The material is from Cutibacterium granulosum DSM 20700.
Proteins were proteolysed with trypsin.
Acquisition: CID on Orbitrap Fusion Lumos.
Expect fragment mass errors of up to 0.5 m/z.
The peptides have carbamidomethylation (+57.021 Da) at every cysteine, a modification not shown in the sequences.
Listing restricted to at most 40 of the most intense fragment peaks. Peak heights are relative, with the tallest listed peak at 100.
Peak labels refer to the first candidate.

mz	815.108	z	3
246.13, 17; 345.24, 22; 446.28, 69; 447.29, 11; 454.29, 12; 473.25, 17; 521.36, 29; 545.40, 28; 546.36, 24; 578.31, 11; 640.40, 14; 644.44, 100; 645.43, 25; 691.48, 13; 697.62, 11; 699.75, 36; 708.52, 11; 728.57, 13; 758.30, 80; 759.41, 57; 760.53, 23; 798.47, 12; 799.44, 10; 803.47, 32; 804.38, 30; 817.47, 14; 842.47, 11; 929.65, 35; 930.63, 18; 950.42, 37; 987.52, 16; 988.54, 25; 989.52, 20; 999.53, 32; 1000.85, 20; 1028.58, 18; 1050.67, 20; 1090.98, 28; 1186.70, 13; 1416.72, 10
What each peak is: 246.13 y2 | 345.24 y3 | 446.28 y4 | 447.29 y4 iso1 | 521.36 b4 | 545.40 y5 | 578.31 b5 | 644.44 y6 | 645.43 y6 iso1 | 708.52 b16^2 | 728.57 y15^2 | 758.30 b17^2 | 798.47 y8-H2O | 803.47 b8 | 842.47 b9-H2O | 929.65 y9 | 930.63 y9 iso1 | 950.42 b21^2 | 988.54 b11 | 989.52 b11 iso1 | 999.53 b22^2 | 1028.58 y10 | 1186.70 y12
Sequence: LM[Oxidation]FLGPGAGGAPTASAVLGDVVTVAR
Conf.: firm
Mods: oxidation on M2 | Elemental formula: C108H179N29O33S